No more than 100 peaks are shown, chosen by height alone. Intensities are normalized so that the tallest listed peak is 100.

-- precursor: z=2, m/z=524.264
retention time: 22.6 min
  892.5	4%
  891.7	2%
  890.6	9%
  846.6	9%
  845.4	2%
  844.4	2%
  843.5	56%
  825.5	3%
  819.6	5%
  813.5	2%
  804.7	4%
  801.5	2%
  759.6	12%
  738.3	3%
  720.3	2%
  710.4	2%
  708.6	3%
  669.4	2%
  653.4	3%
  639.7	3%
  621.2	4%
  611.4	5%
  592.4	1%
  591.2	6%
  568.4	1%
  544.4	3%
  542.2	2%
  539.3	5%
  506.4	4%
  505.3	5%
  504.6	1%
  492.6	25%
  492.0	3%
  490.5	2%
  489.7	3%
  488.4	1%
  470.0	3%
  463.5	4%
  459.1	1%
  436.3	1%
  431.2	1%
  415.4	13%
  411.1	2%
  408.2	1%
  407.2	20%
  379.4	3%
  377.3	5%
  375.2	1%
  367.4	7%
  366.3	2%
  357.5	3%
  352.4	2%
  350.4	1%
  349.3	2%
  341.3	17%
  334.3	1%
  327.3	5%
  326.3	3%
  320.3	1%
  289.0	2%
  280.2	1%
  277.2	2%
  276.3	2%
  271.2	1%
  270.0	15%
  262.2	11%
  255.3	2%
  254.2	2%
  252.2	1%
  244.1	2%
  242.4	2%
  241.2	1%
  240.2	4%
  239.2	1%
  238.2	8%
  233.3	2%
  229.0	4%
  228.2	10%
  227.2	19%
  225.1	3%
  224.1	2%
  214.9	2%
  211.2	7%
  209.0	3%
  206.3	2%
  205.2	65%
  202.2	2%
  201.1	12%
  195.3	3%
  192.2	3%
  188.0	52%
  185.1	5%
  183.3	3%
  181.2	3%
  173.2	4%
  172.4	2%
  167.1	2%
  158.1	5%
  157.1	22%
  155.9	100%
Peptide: GM(ox)PLEYPPK
Conf.: 85%
Next best: other (15%)
Modifications: oxidation on M2
Organism: Mus musculus
Residues the ladder does not order: G1-M2, P3-L4, P8-K9
Fragment assignments: 205.2 = b2, 843.5 = y7, 227.2 = y2-NH3, 341.3 = y3, 415.4 = b4, 544.4 = b5, 825.5 = y7-H2O, 244.1 = y2, 844.4 = y7 iso1

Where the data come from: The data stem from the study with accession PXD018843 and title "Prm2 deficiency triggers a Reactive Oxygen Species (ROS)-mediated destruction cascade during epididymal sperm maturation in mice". Sampled organism(s): Mus musculus. Protease used: trypsin. The instrument was LTQ Orbitrap Elite, and the fragmentation method was CID. Low-resolution MS/MS; allow 0.5 m/z on fragment masses.